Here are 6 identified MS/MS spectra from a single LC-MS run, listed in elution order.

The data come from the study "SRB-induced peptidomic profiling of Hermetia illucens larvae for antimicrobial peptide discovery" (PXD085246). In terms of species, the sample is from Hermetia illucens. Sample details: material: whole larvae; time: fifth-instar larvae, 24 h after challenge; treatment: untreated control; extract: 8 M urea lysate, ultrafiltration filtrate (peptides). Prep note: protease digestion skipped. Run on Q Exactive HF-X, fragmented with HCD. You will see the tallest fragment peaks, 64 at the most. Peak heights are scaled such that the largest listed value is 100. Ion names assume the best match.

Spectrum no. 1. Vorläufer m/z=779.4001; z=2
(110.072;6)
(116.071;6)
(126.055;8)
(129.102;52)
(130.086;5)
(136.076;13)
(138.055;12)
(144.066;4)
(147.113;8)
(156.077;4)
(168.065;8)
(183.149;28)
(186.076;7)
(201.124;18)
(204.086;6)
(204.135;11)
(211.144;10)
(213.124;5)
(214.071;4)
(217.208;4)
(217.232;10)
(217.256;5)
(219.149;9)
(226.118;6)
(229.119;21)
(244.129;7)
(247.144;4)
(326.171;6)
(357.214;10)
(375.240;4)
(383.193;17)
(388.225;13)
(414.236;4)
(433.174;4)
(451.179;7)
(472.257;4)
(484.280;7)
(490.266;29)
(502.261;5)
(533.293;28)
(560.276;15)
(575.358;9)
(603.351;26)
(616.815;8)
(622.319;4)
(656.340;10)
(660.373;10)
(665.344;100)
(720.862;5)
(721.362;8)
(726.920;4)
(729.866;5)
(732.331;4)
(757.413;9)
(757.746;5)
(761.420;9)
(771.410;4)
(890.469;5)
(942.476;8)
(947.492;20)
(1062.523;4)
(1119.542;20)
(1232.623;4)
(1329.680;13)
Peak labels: y13++ = 665.344 | y1-H2O = 129.102 | PI-CO internal = 183.149 | b2 = 229.119 | y9 = 947.492 | y11 = 1119.542 | a2 = 201.124 | PIGD internal = 383.193 | y11++ = 560.276 | imm Y = 136.076 | y13 = 1329.680 | y2 = 204.135 | y13-H2O++ = 656.340 | PI internal = 211.144 | y12++ = 616.815 | y14-H2O++ 13C = 721.362 | y1 = 147.113 | b3 = 326.171 | y14-H2O++ = 720.862 | y14++ = 729.866 | y8 = 890.469 | y5 = 502.261 | y1-NH3 = 130.086 | y12 = 1232.623 | y10 = 1062.523
Putative IDs:
- VEPIGDGPKYNPSGK (confidence 99%)
Matched intensity: 57%; Backbone bonds with an ion: 10 of 14; Order not shown by the fragments: P8-Y10, N11-S13

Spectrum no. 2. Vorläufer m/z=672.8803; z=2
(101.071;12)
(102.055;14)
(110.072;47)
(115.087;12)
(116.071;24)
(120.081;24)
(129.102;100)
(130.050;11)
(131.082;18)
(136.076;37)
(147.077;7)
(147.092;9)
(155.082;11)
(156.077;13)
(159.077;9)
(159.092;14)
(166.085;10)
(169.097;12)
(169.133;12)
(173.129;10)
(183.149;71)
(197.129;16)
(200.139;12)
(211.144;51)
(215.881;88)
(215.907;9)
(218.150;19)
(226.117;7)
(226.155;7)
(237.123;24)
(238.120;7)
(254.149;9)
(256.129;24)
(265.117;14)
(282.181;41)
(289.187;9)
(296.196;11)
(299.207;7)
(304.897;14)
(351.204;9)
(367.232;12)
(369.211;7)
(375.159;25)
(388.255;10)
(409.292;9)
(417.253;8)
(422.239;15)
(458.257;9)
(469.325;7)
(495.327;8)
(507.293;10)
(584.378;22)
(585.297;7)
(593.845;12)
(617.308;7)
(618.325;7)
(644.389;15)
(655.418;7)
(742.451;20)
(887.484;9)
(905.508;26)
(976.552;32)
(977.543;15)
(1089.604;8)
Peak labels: APL internal = 282.181 | imm Y = 136.076 | y10 = 976.552 | y9 = 905.508 | b3 = 256.129 | y6 = 584.378 | y8 = 742.451 | y2 = 218.150 | a2 = 131.082 | b5-H2O = 422.239 | y2-H2O = 200.139 | y12++ = 593.845 | APVV internal = 367.232 | PVV internal = 296.196 | y4 = 388.255 | b2 = 159.077 | b4-H2O = 351.204 | y3 = 289.187 | PVVAK internal = 495.327 | b3-H2O = 238.120 | y7 = 655.418 | b4 = 369.211 | b6-H2O = 585.297 | VAK internal = 299.207
Putative IDs:
- SAPLAYSAPVVAKA (confidence 99%)
Matched intensity: 33%; Backbone bonds with an ion: 10 of 13; Order not shown by the fragments: S1-A2, P9-V10, K13-A14

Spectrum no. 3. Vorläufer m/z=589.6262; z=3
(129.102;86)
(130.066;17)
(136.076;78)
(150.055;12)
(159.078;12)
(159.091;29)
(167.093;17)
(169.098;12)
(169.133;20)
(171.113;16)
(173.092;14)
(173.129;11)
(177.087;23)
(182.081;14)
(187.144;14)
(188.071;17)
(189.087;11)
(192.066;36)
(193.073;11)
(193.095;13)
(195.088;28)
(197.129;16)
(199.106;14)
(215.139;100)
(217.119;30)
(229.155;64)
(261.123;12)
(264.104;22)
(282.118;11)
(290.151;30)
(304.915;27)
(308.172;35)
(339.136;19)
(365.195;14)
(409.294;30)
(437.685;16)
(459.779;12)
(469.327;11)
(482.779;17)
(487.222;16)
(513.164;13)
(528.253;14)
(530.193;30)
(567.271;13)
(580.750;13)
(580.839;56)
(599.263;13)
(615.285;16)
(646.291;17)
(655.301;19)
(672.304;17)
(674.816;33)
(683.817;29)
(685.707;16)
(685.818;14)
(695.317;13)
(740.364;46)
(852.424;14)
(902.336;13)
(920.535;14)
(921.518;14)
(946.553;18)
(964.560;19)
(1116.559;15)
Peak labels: imm Y = 136.076 | b15++ = 740.364 | b3 = 308.172 | b14-H2O++ = 674.816 | y2 = 217.119 | b14++ = 683.817 | imm W = 159.091 | b13++ = 655.301 | b13-H2O++ = 646.291 | b7 = 672.304 | b6 = 615.285 | b2 = 171.113 | b4 = 365.195 | b5 = 528.253 | y2-H2O = 199.106 | GHS internal = 282.118
Putative IDs:
- LGHGYSGLGWGHSGLATP (confidence 99%)
Matched intensity: 29%; Backbone bonds with an ion: 10 of 17; Order not shown by the fragments: L1-G2, L8-S13, T17-P18

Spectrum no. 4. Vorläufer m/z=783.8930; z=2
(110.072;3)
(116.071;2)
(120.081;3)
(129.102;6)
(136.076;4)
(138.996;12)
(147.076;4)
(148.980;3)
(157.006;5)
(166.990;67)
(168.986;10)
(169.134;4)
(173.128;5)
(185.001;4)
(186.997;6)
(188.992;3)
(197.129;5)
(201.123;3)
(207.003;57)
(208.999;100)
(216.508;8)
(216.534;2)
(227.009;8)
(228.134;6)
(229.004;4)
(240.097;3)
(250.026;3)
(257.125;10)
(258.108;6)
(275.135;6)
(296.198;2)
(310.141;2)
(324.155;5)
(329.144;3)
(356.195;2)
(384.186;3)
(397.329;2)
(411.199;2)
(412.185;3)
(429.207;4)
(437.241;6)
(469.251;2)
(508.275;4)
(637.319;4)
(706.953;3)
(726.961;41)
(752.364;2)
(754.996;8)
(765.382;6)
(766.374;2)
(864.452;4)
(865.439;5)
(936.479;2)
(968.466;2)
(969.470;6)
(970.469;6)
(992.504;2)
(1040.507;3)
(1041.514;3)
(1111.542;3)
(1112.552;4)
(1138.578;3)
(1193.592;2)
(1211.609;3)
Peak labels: y3-H2O = 257.125 | y3-NH3 = 258.108 | y3 = 275.135 | a2 = 173.128 | b9 = 865.439 | b5 = 429.207 | y2 = 147.076 | y10 = 1041.514 | b2 = 201.123 | y11 = 1138.578 | b5-NH3 = 412.185 | b8 = 752.364 | b12 = 1193.592 | b10 = 936.479 | b5-H2O = 411.199 | y4-H2O = 356.195
Putative IDs:
- SLGGNPPEIAEQVQGA (confidence 90%)
Matched intensity: 12%; Backbone bonds with an ion: 9 of 15; Order not shown by the fragments: S1-L2, G3-N5, P7-E8, E11-Q12, G15-A16

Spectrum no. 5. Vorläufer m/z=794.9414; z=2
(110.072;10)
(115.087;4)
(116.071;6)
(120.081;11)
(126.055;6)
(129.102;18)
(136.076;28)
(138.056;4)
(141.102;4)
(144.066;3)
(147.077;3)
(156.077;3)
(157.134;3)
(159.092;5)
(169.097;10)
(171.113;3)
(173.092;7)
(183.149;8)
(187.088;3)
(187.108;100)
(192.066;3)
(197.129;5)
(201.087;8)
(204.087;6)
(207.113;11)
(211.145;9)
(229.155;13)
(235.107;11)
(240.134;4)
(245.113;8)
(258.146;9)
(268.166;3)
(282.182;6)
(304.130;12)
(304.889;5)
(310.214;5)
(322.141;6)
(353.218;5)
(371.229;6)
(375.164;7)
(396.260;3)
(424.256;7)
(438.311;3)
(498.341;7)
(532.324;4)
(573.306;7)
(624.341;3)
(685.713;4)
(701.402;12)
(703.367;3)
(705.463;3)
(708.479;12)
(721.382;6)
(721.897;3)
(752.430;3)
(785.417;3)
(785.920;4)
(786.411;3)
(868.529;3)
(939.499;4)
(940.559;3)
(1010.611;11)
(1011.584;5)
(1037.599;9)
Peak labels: y2 = 187.108 | imm Y = 136.076 | b3-H2O = 304.130 | b2 = 235.107 | a2 = 207.113 | y2-H2O = 169.097 | y3 = 258.146 | b4-H2O = 375.164 | PVAYAA internal = 573.306 | API internal = 282.182 | b3 = 322.141 | PIV internal = 310.214 | parent-H2O++ = 785.920 | y3-H2O = 240.134 | PIVK internal = 438.311 | KPVA internal = 396.260 | PVA internal = 268.166
Putative IDs:
- AYSAPIVKPVAYAAPA (confidence 90%)
Matched intensity: 45%; Backbone bonds with an ion: 4 of 15; Order not shown by the fragments: A1-Y2, A4-A13, P15-A16

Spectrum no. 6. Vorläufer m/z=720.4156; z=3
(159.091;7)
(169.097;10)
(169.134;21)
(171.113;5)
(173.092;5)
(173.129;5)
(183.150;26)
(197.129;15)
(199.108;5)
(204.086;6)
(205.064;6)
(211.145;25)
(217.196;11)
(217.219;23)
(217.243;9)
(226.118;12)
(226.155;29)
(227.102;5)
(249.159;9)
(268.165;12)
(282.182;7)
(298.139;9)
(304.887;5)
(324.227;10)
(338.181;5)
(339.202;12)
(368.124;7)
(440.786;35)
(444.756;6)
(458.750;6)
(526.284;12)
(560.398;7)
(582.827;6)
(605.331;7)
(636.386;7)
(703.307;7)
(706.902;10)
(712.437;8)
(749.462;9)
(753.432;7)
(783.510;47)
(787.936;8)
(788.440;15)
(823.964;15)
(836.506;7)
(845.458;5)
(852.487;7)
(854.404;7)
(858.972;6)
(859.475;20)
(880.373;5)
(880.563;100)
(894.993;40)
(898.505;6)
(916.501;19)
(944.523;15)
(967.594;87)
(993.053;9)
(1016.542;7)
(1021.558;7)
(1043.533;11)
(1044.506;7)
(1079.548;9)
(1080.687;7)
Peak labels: y8 = 880.563 | y9 = 967.594 | y7 = 783.510 | y8++ = 440.786 | b2 = 226.155 | b8 = 916.501 | PIL internal = 324.227 | b9 = 1079.548 | b6 = 712.437 | y10 = 1080.687 | PPVRSV internal = 636.386 | b8++ = 458.750
Putative IDs:
- PKPILYGM(ox)YLSPPVRSVLL (confidence 90%)
Matched intensity: 41%; Backbone bonds with an ion: 7 of 18; Order not shown by the fragments: P1-K2, P3-Y6, G7-M8, P13-L19